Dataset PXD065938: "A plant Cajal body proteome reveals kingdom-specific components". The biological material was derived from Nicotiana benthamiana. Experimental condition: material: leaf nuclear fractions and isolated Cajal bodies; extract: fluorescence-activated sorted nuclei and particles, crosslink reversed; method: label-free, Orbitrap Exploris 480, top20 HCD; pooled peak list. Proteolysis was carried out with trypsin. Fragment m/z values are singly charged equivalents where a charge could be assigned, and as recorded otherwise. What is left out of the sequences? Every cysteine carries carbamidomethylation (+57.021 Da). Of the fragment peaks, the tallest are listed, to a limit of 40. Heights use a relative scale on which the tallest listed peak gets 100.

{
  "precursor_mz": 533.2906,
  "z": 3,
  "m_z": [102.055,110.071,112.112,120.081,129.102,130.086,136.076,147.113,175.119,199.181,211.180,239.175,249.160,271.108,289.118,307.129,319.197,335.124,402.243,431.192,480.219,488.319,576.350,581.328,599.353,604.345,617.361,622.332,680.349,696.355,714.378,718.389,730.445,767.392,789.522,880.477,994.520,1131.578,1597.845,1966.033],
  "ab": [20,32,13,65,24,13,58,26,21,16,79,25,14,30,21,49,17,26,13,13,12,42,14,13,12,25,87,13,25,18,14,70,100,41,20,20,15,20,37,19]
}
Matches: {"(+26.02)-LVLDHNIADYVTAK": 0.85, "other": 0.15}
Modified residues: an acetaldehyde adduct on the N-terminus; Error: -0.7 ppm; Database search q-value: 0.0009; Measured neutral mass: 1596.850 Da
Peak labels: 211.180 (a(2)), 718.389 (b(6)), 136.076 (immonium Y), 767.392 (y(7)), 110.071 (immonium H), 147.113 (y(1)), 239.175 (b(2)), 604.345 (b(5)), 680.349 (y(12)++), 129.102 (y(1)-H2O), 1131.578 (y(10)), 880.477 (y(8)), 696.355 (y(6)), 319.197 (y(3)), 994.520 (y(9)), 576.350 (a(5)), 130.086 (y(1)-NH3), 581.328 (y(5)), 112.112 (a(1)), 480.219 (internal LDHN)